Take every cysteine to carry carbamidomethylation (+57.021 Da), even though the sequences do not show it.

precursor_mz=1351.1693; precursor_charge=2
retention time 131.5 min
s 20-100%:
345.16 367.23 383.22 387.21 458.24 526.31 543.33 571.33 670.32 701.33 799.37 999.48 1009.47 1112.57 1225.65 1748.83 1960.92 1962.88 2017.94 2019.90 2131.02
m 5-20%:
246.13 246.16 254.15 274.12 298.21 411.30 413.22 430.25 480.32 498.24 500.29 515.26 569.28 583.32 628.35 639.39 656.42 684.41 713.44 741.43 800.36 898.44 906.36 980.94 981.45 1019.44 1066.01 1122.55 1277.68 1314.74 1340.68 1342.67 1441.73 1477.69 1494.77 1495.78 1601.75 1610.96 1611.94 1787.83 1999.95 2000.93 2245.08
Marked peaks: 246.16 = y_2, 383.22 = y_3, 498.24 = y_4, 569.28 = y_5, 670.32 = y_6, 799.37 = y_7, 898.44 = y_8, 999.48 = y_9, 1112.57 = y_10, 1225.65 = y_11, 1340.68 = y_12, 1441.73 = y_13, 1601.75 = y_14, 1748.83 = y_15, 1960.92 = y_17, 2017.94 = y_18, 1009.47 = y_18++, 2131.02 = y_19, 1066.01 = y_19++, 1122.55 = y_20++, 345.16 = b_3, 458.24 = b_4, 571.33 = b_5, 684.41 = b_6, 741.43 = b_7, 430.25 = a_4, 543.33 = a_5, 656.42 = a_6, 713.44 = a_7, 246.13 = int LC-CO, 274.12 = int LC, 387.21 = int LCL, 500.29 = int LCLL
Top hit: ALCLLLGPDFCTDIITVETADHAR
Confidence in the match: 0.99
Other possibilities: none close
Modifications: only the fixed ones
Calculated monoisotopic mass: 2700.3251 Da
Mass error: -0.4 ppm
Matched intensity: 70%
Bond coverage: 19 of 23
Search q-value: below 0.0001
Observed mass: 2700.324 Da
Residues whose order the peaks leave open: A1-C3, P8-D9, A23-R24

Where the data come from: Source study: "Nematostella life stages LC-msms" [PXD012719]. Sampled organism(s): Nematostella vectensis. Digest: trypsin. The measurements used Q Exactive as the mass spectrometer and HCD for fragmentation.